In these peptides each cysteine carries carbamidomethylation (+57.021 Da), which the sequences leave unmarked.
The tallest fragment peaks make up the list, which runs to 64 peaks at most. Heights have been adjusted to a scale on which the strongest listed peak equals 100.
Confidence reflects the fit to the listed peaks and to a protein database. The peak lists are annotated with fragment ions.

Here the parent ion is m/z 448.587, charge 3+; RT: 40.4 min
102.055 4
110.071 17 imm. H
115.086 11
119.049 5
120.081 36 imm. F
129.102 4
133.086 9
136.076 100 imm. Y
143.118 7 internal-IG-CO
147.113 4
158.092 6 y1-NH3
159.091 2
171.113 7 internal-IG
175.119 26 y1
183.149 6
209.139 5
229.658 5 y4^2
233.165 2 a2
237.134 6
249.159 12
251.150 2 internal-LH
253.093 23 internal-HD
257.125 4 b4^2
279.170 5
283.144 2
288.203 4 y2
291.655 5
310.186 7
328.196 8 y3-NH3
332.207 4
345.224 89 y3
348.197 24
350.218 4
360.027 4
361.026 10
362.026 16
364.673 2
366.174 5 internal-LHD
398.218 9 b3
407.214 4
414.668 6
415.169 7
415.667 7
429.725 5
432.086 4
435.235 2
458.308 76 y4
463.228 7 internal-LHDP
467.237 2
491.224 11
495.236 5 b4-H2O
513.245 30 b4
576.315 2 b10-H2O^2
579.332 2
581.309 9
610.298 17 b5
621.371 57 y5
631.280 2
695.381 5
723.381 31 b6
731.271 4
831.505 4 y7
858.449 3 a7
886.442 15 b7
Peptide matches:
1. FLHDPLYIGLR	almost certain
Modified residues: none; Explained intensity: 73%; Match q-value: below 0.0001; Taxon: Nezara viridula; Measured neutral mass: 1342.739 Da; Order not shown by the fragments: F1-H3

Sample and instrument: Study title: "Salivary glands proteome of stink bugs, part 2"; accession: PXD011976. This sample is of Nezara viridula origin. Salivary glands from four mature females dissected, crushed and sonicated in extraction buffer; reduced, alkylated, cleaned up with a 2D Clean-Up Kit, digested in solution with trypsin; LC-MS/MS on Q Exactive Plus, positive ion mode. Sample details: material: salivary glands; sex and stage: mature female; extract: soluble protein extract, trypsin digest. Protease used: trypsin. The peptides were measured on Q Exactive Plus.